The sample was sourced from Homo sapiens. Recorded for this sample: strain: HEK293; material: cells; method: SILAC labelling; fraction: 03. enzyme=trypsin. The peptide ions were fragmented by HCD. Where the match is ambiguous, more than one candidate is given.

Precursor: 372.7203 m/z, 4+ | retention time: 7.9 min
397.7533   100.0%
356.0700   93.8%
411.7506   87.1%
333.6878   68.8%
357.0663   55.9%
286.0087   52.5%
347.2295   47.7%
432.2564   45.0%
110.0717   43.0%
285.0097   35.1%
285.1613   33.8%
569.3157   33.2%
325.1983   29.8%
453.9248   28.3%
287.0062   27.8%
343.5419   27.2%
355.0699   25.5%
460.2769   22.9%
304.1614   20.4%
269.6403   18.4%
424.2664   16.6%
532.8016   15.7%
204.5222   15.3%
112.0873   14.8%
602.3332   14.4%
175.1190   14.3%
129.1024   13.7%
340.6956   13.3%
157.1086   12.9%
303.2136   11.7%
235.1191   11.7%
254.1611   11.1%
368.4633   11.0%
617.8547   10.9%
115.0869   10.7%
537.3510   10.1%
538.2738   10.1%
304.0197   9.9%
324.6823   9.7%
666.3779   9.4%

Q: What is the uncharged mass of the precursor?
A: The expression (m/z − 1.00728) × 4 evaluates to 1486.852 Da.

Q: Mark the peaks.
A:
mz,ion
411.7506,b7++
333.6878,y5++
347.2295,b6++
432.2564,y3+
110.0717,Imm-H
285.1613,y4++
569.3157,y4+
325.1983,b3+
460.2769,b8++
424.2664,b4+
532.8016,y8++
112.0873,Imm-R-NH3
129.1024,y1-H2O+
303.2136,y2+
235.1191,internal PH
254.1611,b2+
368.4633,prec-NH3++++
617.8547,y10++
537.3510,b5+
324.6823,y5-H2O++

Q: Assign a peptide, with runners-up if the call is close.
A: RPAVIREPHERK
ID confidence: confident

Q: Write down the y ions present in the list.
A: y2, y3, y4, y5, y8 and y10.